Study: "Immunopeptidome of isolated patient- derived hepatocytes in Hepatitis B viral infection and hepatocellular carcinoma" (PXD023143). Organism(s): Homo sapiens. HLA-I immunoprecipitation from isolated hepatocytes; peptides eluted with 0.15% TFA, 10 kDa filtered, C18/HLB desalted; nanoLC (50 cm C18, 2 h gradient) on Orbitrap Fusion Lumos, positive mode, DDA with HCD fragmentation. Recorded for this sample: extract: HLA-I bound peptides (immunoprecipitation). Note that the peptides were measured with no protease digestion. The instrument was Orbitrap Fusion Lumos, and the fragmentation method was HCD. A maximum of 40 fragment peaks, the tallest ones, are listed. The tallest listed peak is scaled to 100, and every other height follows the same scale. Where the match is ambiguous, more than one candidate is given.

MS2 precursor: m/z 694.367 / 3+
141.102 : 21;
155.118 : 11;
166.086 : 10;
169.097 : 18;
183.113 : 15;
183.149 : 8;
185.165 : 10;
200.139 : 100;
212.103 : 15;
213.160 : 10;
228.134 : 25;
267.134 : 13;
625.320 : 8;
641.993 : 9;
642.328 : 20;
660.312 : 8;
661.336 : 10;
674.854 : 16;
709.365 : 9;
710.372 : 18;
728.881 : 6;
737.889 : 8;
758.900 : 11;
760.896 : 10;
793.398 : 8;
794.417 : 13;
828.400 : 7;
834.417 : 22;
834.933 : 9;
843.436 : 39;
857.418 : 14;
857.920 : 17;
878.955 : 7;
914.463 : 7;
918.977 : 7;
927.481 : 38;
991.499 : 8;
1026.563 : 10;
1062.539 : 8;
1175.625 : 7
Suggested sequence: NLPAPNPDHVGGYKLAVATF
Estimated confidence: probable
Molecular formula: C96H145N25O27; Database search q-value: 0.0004; Source protein: Electrogenic aspartate/glutamate antiporter SLC25A13, mitochondrial (SLC25A13, Q9UJS0); Organism: Homo sapiens; Neutral mass: 2080.079 Da; Residues whose order the peaks leave open: N1-L2, P5-N6, P7-V10, G11-A18
Peak identities: PA-CO internal = 141.102, y1 = 166.086, PA internal = 169.097, a2 = 200.139, PN internal = 212.103, b2 = 228.134, y2 = 267.134, PNPDHV internal = 660.312, y14-H2O++ = 728.881, y14++ = 737.889, y16++ = 843.436, y17++ = 878.955, y18++ = 927.481, y10 = 1026.563